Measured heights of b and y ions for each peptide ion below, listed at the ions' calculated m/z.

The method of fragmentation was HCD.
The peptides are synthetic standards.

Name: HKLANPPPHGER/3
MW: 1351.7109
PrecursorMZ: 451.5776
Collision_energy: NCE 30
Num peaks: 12
175.119 100 y1+
266.161 116 b2+
298.151 111 y5++
331.193 732 b6++
346.677 531 y6++
395.204 999 y7++
498.242 104 y4+
564.325 330 b5+
595.295 986 y5+
608.333 128 y11++
692.347 883 y6+
789.400 328 y7+

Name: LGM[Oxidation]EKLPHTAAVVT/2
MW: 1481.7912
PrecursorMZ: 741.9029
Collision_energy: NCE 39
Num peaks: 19
110.071 381 immonium H
120.066 175 y1+
171.113 577 b2+
219.134 295 y2+
318.148 594 b3+
393.215 31 b7++
447.191 285 b4+
461.744 705 b8++
512.268 939 b9++
547.787 999 b10++
575.286 242 b5+
583.305 728 b11++
632.840 43 b12++
688.370 460 b6+
698.383 43 y7+
785.423 97 b7+
795.436 48 y8+
922.482 101 b8+
1165.603 34 b11+

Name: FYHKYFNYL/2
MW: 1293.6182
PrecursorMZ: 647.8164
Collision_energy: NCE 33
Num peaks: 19
132.102 264 y1+
295.165 785 y2+
311.139 230 b2+
409.208 38 y3+
443.716 101 b6++
448.198 999 b3+
492.751 254 y7++
500.737 104 b7++
574.282 142 y8++
576.293 476 b4+
582.269 138 b8++
719.340 53 y5+
739.356 557 b5+
847.435 253 y6+
886.425 546 b6+
984.494 494 y7+
1000.468 460 b7+
1147.557 63 y8+
1163.531 60 b8+

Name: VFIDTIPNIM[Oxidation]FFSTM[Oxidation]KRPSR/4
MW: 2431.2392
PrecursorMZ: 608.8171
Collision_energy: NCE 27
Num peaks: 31
180.106 6 y3++
215.138 24 y5+++
247.144 466 b2+
359.204 8 y3+
360.228 37 b3+
375.866 6 y9+++
424.889 15 y10+++
473.901 40 y11+++
475.255 25 b4+
489.761 55 y8++
511.595 73 y12+++
563.295 144 y9++
576.303 123 b5+
581.961 999 y14+++
619.655 117 y15+++
636.830 294 y10++
653.338 20 y16+++
689.387 66 b6+
691.680 50 y17+++
692.022 61 b17+++
710.347 225 y11++
724.372 23 b18+++
729.375 51 y18+++
766.889 65 y12++
823.911 47 y13++
872.437 980 y14++
900.483 25 b8+
928.979 38 y15++
979.503 60 y16++
1037.016 65 y17++
1037.529 61 b17++

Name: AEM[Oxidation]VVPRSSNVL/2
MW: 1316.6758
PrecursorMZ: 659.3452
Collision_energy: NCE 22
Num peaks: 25
132.102 18 y1+
201.087 38 b2+
231.170 45 y2+
345.213 8 y3+
348.122 204 b3+
432.245 5 y4+
447.191 328 b4+
487.242 2 b9++
519.277 23 y5+
544.264 270 b10++
546.259 471 b5+
559.305 240 y10++
593.798 474 b11++
623.827 25 y11++
643.312 13 b6+
675.378 20 y6+
772.431 999 y7+
799.413 11 b7+
871.500 227 y8+
886.445 11 b8+
970.568 155 y9+
973.477 18 b9+
1087.520 89 b10+
1117.603 42 y10+
1186.589 27 b11+

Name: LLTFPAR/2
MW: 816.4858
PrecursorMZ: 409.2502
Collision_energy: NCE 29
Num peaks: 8
175.119 146 y1+
227.175 200 b2+
245.642 15 y4++
328.223 42 b3+
343.209 249 y3+
490.277 162 y4+
591.325 999 y5+
704.409 125 y6+

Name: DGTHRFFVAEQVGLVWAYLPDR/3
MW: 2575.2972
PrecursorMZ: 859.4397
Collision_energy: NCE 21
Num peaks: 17
175.119 249 y1+
387.199 514 y3+
500.283 327 y4+
644.807 429 b11++
663.346 250 y5+
694.341 453 b12++
722.852 657 b13++
734.383 491 y6+
773.407 212 y13++
779.394 950 b14++
828.928 999 b15++
920.462 818 y7+
921.968 267 b16++
957.487 279 b17++
1019.531 454 y8+
1095.560 300 b19++
1189.636 346 y10+

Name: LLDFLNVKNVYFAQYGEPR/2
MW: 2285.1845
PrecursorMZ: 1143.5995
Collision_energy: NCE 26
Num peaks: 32
175.119 50 y1+
227.175 52 b2+
272.172 999 y2+
342.202 216 b3+
401.214 57 y3+
458.236 253 y4+
489.271 312 b4+
602.355 194 b5+
621.299 305 y5+
716.398 243 b6+
736.370 18 y12++
749.358 227 y6+
785.904 20 y13++
815.466 592 b7+
820.395 315 y7+
842.926 254 y14++
899.468 182 y15++
943.561 131 b8+
967.463 420 y8+
973.002 911 y16++
1030.515 270 y17++
1057.604 167 b9+
1087.057 50 y18++
1130.526 858 y9+
1156.672 430 b10+
1229.595 238 y10+
1319.736 114 b11+
1343.638 697 y11+
1466.804 46 b12+
1471.733 545 y12+
1537.841 27 b13+
1684.844 112 y14+

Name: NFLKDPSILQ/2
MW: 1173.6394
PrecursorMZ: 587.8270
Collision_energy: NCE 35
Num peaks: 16
147.076 999 y1+
260.160 407 y2+
262.119 242 b2+
375.203 232 b3+
401.708 7 b7++
460.277 7 y4+
503.298 15 b4+
557.329 81 y5+
618.325 265 b5+
672.356 14 y6+
715.377 16 b6+
800.451 69 y7+
802.409 123 b7+
913.535 55 y8+
915.493 151 b8+
1028.578 18 b9+

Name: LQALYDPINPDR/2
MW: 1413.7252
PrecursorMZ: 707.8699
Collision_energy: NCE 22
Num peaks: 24
175.119 50 y1+
242.150 999 b2+
290.146 10 y2+
313.187 908 b3+
356.193 14 y6++
387.199 389 y3+
426.271 456 b4+
495.238 22 y8++
501.242 168 y4+
551.780 9 y9++
587.299 94 y10++
589.334 239 b5+
614.326 23 y5+
651.328 122 y11++
704.361 326 b6+
711.378 896 y6+
801.414 7 b7+
826.405 710 y7+
914.498 73 b8+
989.469 965 y8+
1028.541 123 b9+
1102.553 366 y9+
1173.590 939 y10+
1240.621 11 b11+

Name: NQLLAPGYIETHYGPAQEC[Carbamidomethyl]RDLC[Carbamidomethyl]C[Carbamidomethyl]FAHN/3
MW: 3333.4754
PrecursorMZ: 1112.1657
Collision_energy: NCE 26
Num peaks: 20
243.109 456 b2+
270.120 38 y2+
356.193 516 b3+
469.277 230 b4+
540.314 148 b5+
917.875 43 y15++
921.371 20 y7+
999.406 46 y16++
1067.936 41 y17++
1118.459 43 y18++
1182.981 52 y19++
1239.523 55 y20++
1321.054 18 y21++
1349.565 67 y22++
1352.529 33 y10+
1398.092 999 y23++
1433.610 360 y24++
1490.152 222 y25++
1546.694 74 y26++
1557.770 22 b14+